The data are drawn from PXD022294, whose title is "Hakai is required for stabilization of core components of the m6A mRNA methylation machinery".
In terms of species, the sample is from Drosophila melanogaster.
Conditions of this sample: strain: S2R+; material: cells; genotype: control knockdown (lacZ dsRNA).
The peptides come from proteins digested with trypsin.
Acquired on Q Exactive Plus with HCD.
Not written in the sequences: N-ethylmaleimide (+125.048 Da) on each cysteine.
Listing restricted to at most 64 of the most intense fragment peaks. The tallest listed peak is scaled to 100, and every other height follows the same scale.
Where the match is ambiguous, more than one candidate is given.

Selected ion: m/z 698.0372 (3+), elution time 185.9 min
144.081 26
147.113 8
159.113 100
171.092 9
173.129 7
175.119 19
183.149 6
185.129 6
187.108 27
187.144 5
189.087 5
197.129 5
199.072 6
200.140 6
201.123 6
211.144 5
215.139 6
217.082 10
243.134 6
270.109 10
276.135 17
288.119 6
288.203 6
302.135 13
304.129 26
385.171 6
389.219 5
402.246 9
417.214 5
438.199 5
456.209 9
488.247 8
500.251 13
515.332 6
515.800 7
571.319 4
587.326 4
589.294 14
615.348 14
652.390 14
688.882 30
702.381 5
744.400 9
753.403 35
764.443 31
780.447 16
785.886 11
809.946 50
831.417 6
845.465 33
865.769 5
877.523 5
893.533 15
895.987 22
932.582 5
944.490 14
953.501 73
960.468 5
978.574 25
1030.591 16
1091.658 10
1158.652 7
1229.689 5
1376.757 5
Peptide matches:
- SVDTALEFAQHLQHLNLR (near certain)
Elemental formula: C92H146N28O28; Calculated monoisotopic mass: 2091.0861 Da; Matched intensity: 68%; Cleavages seen: 16 of 17; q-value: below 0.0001; From protein: Uncharacterized protein, isoform C (mdcds_8484, M9PCP3); Species: Drosophila melanogaster; Precursor neutral mass: 2091.090 Da; Order taken from the database: S1-V2
Assignments:
a2: 159.11
y1: 175.12
int. AL: 185.13
b2: 187.11
int. DT-CO: 189.09
int. DT-H2O: 199.07
int. LE-CO: 215.14
int. DT: 217.08
int. LE: 243.13
int. DTA-H2O: 270.11
int. DTA: 288.12
y2: 288.20
b3: 302.14
b4-H2O: 385.17
y3: 402.25
b5-H2O: 456.21
y4: 515.33
y8²⁺: 515.80
y9-NH3²⁺: 571.32
y10²⁺: 615.35
y5: 652.39
y11²⁺: 688.88
y12-H2O²⁺: 744.40
y12²⁺: 753.40
y6: 780.45
y13²⁺: 809.95
y14²⁺: 845.47
y7: 893.53
y15²⁺: 895.99
y16-H2O²⁺: 944.49
y16²⁺: 953.50
y8: 1030.59
y9: 1158.65
y10: 1229.69
y11: 1376.76